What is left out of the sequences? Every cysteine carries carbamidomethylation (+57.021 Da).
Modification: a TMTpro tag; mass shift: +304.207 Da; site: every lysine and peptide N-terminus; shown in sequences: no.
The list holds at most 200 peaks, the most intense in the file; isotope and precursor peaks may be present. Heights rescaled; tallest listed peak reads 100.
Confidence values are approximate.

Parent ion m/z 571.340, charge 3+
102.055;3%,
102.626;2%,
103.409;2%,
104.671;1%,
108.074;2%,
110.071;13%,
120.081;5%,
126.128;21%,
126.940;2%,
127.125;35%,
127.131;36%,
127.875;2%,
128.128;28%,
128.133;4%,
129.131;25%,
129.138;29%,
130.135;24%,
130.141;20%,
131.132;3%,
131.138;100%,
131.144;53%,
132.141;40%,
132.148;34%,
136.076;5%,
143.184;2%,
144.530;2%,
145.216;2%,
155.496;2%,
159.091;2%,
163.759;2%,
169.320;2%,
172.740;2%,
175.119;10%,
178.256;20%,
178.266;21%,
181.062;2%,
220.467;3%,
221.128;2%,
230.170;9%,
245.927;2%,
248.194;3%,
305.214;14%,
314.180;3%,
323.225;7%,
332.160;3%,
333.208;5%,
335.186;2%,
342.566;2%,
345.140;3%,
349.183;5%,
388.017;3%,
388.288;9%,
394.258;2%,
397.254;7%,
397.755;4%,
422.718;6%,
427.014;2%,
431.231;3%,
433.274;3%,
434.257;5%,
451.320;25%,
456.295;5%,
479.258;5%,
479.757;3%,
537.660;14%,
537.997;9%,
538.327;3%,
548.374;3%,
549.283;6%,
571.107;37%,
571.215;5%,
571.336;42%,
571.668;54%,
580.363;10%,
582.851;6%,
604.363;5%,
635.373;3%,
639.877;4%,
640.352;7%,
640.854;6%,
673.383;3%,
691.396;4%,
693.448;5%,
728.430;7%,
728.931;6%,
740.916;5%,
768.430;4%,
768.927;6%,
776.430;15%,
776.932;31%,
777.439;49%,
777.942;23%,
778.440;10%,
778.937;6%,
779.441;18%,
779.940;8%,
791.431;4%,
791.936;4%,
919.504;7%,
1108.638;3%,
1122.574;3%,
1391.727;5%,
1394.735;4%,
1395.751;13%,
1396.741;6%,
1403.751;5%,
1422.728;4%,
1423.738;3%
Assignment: EAVSVEWRK, 90%
Modifications: only the fixed ones; Molecular formula: C65[13C]14H128N16[15N]4O21; Calculated mass: 1710.9914 Da; Backbone bonds with an ion: 5 of 8; Protein's organism: Mus musculus; Stretches of unproven order: A2-V3, V5-E6, W7-R8
Fragment annotation:
- reporter ion, 131.138
- p+++ isotope, 571.668
- reporter ion, 131.144
- p+++, 571.336
- reporter ion, 132.141
- reporter ion, 127.131
- reporter ion, 127.125
- reporter ion, 132.148
- reporter ion, 129.138
- reporter ion, 128.128
- y1+, 451.320
- reporter ion, 129.131
- reporter ion, 130.135
- reporter ion, 126.128
- reporter ion, 130.141
- intact tag, 305.214
- y3++, 397.254
- b6+, 919.504
- b1+, 434.257
- b3+, 604.363
- reporter ion, 128.133
- y8++, 639.877
- b4+, 691.396
- y3++ isotope, 397.755
- y6+, 1108.638
- b4-H2O+, 673.383
- reporter ion, 131.132
- imm. E, 102.055
- imm. W, 159.091

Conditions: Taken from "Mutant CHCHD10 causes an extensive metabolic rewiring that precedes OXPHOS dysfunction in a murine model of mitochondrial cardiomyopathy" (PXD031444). Species of origin: Mus musculus. Recorded for this sample: material: heart. Peptides were produced with trypsin as the protease. The spectra come from Orbitrap Fusion Lumos, and fragmentation was by HCD.